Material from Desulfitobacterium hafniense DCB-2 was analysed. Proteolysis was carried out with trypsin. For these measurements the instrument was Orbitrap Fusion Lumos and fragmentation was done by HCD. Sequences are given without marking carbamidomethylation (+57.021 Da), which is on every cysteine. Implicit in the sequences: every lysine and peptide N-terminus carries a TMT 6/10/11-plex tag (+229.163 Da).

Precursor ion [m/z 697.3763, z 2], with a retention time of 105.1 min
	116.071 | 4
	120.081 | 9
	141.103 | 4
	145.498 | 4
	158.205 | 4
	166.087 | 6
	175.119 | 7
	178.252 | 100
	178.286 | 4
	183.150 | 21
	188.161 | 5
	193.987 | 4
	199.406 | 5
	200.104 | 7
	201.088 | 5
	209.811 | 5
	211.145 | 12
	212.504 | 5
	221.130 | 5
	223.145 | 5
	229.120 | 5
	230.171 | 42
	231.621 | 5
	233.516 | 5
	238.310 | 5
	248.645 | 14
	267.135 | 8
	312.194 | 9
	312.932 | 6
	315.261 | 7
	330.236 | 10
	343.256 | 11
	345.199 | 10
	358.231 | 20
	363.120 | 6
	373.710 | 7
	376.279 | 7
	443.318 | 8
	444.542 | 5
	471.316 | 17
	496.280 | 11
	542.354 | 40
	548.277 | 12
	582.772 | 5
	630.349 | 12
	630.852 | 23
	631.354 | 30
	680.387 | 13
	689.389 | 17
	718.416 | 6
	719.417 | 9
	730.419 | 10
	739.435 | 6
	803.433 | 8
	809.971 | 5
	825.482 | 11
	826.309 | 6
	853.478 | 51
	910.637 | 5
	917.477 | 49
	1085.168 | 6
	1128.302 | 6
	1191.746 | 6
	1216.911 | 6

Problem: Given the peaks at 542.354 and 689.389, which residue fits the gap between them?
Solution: The observed gap, 147.035, agrees with the residue mass of methionine (M) with oxidation, 147.035.

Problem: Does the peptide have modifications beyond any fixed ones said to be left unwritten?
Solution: Yes, it carries oxidation on M5.

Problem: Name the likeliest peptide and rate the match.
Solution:
1) LGAAM(+15.99)GGNPLTF 99%

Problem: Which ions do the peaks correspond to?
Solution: {"y(1) +F": 166.087, "y(2) +T": 267.135, "b(1) +L": 343.256, "b(3) +GA": 471.316, "b(4) +A": 542.354, "b(5) +M(+15.99)": 689.389, "b(7) +GG": 803.433, "b(8) +N": 917.477, "b(7)-CH4SO": 739.435, "b(8)-CH4SO": 853.478, "a(1)": 315.261, "a(3)": 443.318, "int. GAA": 200.104, "int. PLT": 312.194, "Imm-F": 120.081, "cleaved tag": 230.171}

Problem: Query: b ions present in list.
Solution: b1, b3, b4, b5, b7 and b8.